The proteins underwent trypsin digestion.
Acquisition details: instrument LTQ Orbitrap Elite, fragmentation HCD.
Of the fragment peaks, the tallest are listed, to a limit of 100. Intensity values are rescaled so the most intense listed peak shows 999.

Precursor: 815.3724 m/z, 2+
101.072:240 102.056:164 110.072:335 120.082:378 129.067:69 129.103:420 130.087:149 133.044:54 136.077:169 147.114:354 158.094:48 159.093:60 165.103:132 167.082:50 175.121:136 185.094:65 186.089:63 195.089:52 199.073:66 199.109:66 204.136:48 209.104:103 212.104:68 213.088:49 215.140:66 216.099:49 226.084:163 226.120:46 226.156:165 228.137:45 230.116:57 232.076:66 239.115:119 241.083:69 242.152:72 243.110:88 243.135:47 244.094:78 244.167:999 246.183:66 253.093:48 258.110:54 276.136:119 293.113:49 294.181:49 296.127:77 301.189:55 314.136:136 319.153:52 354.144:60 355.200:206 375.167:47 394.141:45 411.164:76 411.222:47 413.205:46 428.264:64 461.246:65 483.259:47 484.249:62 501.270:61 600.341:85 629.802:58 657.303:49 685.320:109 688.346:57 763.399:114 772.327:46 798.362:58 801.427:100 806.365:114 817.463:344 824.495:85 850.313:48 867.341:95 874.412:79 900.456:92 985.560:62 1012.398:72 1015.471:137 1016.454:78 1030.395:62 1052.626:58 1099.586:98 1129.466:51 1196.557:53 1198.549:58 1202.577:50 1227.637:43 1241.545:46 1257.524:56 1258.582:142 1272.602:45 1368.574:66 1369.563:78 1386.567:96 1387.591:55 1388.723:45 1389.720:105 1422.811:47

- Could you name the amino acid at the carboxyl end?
  Lysine, symbol K.

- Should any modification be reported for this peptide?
  The answer is no.

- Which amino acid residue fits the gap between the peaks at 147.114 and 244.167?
  The observed gap, 97.053, agrees with the residue mass of proline (P), 97.053.

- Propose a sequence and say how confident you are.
  1. ENQGWDHYVQEPK, 99%

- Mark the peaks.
  y2: 244.167
y1-H2O: 129.103
y1: 147.114
imm H: 110.072
imm Q: 101.072
y3-H2O: 355.200
imm Y: 136.077
y2-H2O: 226.156
a1: 102.056
b2-H2O: 226.084
y1-NH3: 130.087
y10: 1258.582
y8: 1015.471
prec-H2O++: 806.365
y6: 763.399
y11-NH3++: 685.320
b11: 1386.567
b7: 867.341
y7: 900.456
internal NQ: 243.110
y5: 600.341
b11-NH3: 1369.563
b2: 244.094
b4-H2O: 411.164
b8-H2O: 1012.398
b11-H2O: 1368.574
internal QG: 186.089
b8: 1030.395
y4-NH3: 484.249
y4: 501.270
imm W: 159.093
b3-H2O: 354.144
y10++: 629.802
internal QE-CO: 230.116
b10: 1257.524
internal QE: 258.110
b9: 1129.466
a2: 216.099
internal DH: 253.093
internal QG-CO: 158.094
b7-NH3: 850.313
y4-H2O: 483.259
y10-NH3: 1241.545

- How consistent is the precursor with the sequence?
  Error +5.1 ppm vs. calculated m/z 815.3682.

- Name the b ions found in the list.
  b2, b7, b8, b9, b10 and b11.

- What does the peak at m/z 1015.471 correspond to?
  That peak, m/z 1015.471, is y8: the last 8 residues (DHYVQEPK), charge 1+.

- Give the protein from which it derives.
  NADH dehydrogenase [ubiquinone] iron-sulfur protein 4, mitochondrial (CAALFM_C101010WA, A0A1D8PCD3), residues 118 to 130.